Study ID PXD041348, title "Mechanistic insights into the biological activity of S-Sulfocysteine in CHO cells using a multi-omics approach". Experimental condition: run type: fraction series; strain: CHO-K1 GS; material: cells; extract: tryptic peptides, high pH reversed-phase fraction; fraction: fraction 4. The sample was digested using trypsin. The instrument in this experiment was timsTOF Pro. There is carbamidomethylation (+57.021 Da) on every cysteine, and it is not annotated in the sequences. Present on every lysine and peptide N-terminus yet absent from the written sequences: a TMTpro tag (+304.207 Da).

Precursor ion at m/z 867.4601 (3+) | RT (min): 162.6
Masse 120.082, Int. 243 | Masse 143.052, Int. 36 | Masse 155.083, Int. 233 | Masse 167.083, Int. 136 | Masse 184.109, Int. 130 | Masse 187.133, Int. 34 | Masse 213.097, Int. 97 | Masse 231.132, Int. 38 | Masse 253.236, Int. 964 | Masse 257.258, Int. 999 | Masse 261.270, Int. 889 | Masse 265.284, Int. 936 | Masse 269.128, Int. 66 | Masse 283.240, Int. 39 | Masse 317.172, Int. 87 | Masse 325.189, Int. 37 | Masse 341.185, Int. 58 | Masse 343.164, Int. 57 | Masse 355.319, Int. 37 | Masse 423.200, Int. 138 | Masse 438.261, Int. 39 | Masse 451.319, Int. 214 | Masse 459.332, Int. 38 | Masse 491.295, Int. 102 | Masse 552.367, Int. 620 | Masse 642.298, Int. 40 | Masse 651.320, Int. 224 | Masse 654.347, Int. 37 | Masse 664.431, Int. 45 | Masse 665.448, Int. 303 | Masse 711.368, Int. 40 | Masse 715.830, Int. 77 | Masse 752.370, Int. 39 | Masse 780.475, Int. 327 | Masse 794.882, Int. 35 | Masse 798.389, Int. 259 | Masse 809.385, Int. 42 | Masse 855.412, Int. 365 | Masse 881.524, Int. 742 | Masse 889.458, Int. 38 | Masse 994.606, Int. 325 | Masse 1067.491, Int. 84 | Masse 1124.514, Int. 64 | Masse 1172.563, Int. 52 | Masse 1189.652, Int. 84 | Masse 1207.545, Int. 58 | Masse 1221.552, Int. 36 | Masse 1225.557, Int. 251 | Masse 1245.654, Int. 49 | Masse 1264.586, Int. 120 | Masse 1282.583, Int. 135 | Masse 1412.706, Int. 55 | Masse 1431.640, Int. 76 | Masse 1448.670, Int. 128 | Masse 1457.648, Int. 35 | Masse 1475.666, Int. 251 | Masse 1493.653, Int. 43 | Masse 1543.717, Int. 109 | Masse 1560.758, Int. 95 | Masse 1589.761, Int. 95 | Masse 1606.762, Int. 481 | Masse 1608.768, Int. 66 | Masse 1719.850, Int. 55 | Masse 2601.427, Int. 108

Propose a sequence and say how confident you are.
{"WCFGPDGTGPNILTDITK": "very strong"}

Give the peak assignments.
imm(F) = 120.08; int(GP) = 155.08; int(PNI) = 325.19; y1 = 451.32; b1 = 491.30; y2 = 552.37; b2 = 651.32; int(PNILTD) = 654.35; y3 = 665.45; y4 = 780.48; b3 = 798.39; b4 = 855.41; y5 = 881.52; y6 = 994.61; b6 = 1067.49; b7 = 1124.51; b8-H2O = 1207.55; b8 = 1225.56; b9 = 1282.58; b11-H2O = 1475.67; b12 = 1606.76; b13 = 1719.85

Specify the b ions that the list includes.
b1, b2, b3, b4, b6, b7, b8, b9, b12 and b13.

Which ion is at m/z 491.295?
Identity of m/z 491.295: b1 - the first residue (W), charge 1+.

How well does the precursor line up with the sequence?
From the calculated m/z, 867.4607, an error of -0.6 ppm follows.